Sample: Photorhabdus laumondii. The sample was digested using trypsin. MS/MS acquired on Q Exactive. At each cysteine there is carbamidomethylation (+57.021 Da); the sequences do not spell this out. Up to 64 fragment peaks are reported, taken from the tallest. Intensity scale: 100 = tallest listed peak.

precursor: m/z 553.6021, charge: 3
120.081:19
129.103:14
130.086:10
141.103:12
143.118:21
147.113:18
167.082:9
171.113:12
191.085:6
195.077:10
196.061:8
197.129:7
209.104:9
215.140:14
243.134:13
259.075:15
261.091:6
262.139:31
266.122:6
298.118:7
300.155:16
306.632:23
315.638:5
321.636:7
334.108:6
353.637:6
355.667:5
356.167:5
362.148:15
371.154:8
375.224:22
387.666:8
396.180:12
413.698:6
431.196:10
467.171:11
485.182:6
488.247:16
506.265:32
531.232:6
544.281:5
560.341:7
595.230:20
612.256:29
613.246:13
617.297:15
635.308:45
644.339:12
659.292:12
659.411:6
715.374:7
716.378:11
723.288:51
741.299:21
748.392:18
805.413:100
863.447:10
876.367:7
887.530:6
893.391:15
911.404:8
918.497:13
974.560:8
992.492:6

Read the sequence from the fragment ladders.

The uncharged mass of the precursor at m/z 553.6021 (3+) is 1657.784 Da.

y series, C-terminal end first, starting from the mass of water plus a proton (19.018):
y1 147.113: +128.095 = K
y2 262.139: +115.026 = D
y3 375.224: +113.085 = L/I
y4 506.265: +131.041 = M
y5 635.308: +129.043 = E
y6 748.392: +113.084 = L/I
y7 805.413: +57.021 = G
y8 918.497: +113.084 = L/I
Last y -> MH+ (whole peptide): 740.29 = an unassigned stretch

From the N-terminus, the b series, with one proton (1.007) as its origin:
b 485.182: +484.175 = an unassigned stretch
b 613.246: +128.064 = Q
b 741.299: +128.053 = Q
b 911.404: +170.105 = possibly A + V, or G + L/I (order not shown)

Together the steps give [484.175 Da]QQLGLEMLDK, with each open stretch written as its mass. Read L as L or I.

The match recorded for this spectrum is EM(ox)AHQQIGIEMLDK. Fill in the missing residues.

EM(ox)AH accounts for the 484.175 gap (calc. 484.174).
The whole peptide comes to 1657.780 Da, against 1657.784 measured.

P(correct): 99%
Annotation: y1-H2O (129.103), y1-NH3 (130.086), int(IG-CO) (143.118), y1 (147.113), int(IG) (171.113), int(AH) (209.104), int(IE-CO) (215.140), int(IE) (243.134), b2-H2O (259.075), int(EM) (261.091), y2 (262.139), int(HQ) (266.122), b5-H2O 2+ (298.118), int(GIE) (300.155), b6-H2O 2+ (362.148), b6 2+ (371.154), y3 (375.224), int(GIEM) (431.196), b4-H2O (467.171), b4 (485.182), y4-H2O (488.247), y4 (506.265), b5-H2O (595.230), b5 (613.246), y5-H2O (617.297), y5 (635.308), b6-H2O (723.288), b6 (741.299), y6 (748.392), y7 (805.413), b8-H2O (893.391), b8 (911.404), y8 (918.497)